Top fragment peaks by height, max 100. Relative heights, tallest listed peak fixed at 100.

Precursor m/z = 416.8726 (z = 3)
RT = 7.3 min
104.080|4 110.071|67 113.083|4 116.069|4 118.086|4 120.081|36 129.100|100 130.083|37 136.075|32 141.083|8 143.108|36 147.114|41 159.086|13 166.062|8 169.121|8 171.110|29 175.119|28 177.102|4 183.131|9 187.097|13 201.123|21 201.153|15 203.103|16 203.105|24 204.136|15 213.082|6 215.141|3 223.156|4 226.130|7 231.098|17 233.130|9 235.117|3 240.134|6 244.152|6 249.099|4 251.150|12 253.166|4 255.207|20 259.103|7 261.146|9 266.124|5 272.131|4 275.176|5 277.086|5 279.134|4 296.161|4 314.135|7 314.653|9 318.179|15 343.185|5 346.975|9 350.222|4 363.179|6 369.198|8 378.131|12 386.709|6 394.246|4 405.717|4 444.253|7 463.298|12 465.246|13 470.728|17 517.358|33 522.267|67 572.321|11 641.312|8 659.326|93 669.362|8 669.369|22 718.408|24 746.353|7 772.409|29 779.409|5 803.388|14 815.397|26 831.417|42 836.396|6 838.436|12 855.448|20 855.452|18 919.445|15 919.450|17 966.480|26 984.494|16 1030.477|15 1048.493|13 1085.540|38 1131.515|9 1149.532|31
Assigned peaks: y1 at 147.114, y2 at 204.136, y4 at 318.179, y5 at 465.246, y6 at 522.267, y7 at 659.326, y8 at 772.409, y8 2+ at 386.709, y9 at 919.445, y10 at 1048.493, y11 at 1149.532, b2 at 201.123, y9-CH4SO at 855.448, y10-CH4SO at 984.494, y10-H2O at 1030.477, y11-CH4SO at 1085.540, internal-TEM(+15.99) at 378.131, Imm-H at 110.071, Imm-F at 120.081
What it could be:
- VTEM(+15.99)IHGFGGGK (confidence 0.99)
PTMs: oxidation on M4
Calculated mass: 1247.5969 Da
Error: -0.7 ppm
Matched intensity: 38%
Bond coverage: 10 of 11
Order not fixed by the main ion series: none

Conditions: Digestion was done with trypsin.